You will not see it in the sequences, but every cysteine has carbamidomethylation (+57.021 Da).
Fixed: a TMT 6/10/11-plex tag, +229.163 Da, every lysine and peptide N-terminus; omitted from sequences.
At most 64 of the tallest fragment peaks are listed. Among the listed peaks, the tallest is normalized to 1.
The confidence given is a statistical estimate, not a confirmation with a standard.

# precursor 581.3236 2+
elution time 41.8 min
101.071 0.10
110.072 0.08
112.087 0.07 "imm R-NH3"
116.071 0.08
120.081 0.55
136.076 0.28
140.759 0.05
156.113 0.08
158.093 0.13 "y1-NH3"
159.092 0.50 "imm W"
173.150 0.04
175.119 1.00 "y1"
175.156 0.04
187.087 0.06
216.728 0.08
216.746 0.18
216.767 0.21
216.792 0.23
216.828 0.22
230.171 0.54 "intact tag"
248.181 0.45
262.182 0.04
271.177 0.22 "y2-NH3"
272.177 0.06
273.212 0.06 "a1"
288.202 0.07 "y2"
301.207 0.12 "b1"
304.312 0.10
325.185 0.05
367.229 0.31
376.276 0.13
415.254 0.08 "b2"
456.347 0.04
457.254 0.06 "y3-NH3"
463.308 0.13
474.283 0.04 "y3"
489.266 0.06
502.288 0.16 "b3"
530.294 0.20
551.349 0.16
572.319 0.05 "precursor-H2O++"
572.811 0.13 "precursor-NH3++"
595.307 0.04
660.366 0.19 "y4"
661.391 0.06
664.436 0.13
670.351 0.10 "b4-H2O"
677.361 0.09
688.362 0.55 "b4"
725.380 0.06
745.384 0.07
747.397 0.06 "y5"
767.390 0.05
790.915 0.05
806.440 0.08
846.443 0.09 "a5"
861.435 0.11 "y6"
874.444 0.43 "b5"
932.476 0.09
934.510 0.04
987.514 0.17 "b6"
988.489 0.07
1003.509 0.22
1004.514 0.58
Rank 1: ANSWWLR
Match confidence: high
Lower-ranked matches: none close
Modifications: only the fixed ones
Molecular formula: C52[13C]4H81N14[15N]O12
Precursor error: +2.8 ppm
Share of listed intensity explained: 47%
Bonds covered: 6 of 6
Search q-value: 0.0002
Organism: Rattus norvegicus
Residues whose order the peaks leave open: none

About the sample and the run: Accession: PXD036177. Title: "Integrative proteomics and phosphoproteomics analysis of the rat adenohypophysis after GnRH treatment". Sample from Rattus norvegicus. Sample conditions: material: adenohypophysis; multiplexed conditions: negative control and GnRH (gonadorelin) treated. Protease: trypsin. Acquisition details: instrument Q Exactive HF, fragmentation HCD.